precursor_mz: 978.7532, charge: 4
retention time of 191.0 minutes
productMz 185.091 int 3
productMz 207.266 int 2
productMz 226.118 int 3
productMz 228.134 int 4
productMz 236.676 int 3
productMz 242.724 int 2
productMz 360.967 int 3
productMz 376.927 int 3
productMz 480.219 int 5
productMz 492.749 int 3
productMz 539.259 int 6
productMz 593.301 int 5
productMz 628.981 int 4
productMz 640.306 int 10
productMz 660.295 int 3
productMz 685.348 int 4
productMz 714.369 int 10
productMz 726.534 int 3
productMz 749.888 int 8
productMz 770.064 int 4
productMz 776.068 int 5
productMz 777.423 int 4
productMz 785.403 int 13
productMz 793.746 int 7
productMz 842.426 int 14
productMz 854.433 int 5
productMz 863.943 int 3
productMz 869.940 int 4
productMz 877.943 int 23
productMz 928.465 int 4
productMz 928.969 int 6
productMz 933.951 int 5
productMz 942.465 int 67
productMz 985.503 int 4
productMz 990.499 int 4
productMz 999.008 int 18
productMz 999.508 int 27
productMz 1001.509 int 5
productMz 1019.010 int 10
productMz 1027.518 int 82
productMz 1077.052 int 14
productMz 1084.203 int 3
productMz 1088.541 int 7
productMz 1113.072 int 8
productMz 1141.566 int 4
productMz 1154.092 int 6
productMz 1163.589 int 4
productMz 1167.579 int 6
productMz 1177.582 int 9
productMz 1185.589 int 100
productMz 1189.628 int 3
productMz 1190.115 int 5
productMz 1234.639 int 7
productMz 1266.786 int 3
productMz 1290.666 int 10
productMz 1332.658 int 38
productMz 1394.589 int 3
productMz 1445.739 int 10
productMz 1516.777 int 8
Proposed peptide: (-17.03)-QRPDILAAEAELHAANAEIGVATAALFPSFTLTGSYGR
Probability correct: 0.99
Runners-up: none in contention
Molecular formula: C175H271N47O55
Calculated mass: 3910.9854 Da
Matched intensity: 84%
Cleavages seen: 23 of 37
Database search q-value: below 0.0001
Protein match: ABC-type export system, outer membrane channel protein (CT0554, Q8KEX8)
Residues: 309-346
Observed mass: 3910.984 Da
Peak labels:
* 539.259 = y5
* 640.306 = y6
* 854.433 = y8
* 1001.509 = y9
* 1088.541 = y10
* 1185.589 = y11
* 1332.658 = y12
* 1445.739 = y13
* 1516.777 = y14
* 480.219 = b4
* 593.301 = b5
* 777.423 = b7
* 1177.582 = b11
* 1290.666 = b12
* 714.369 = b13^2+
* 749.888 = b14^2+
* 785.403 = b15^2+
* 842.426 = b16^2+
* 877.943 = b17^2+
* 942.465 = b18^2+
* 999.008 = b19^2+
* 1027.518 = b20^2+
* 685.348 = b20^3+
* 1077.052 = b21^2+
* 1167.579 = y11-H2O
* 1163.589 = y23-NH3^2+
* 933.951 = b18-NH3^2+
* 990.499 = b19-NH3^2+
* 1019.010 = b20-NH3^2+
* 1154.092 = b23-H2O^2+
* 185.091 = int. PS
* 228.134 = int. GVA
* 999.508 = b19^2+ isotope

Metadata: In terms of species, the sample is from Chlorobaculum tepidum TLS. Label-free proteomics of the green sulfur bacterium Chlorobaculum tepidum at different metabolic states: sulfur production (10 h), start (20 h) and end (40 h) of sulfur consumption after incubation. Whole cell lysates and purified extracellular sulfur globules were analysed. Sample conditions: material: whole cell lysate; time: 40 hours post incubation. Digestion was done with trypsin. Ion dissociation was performed by HCD.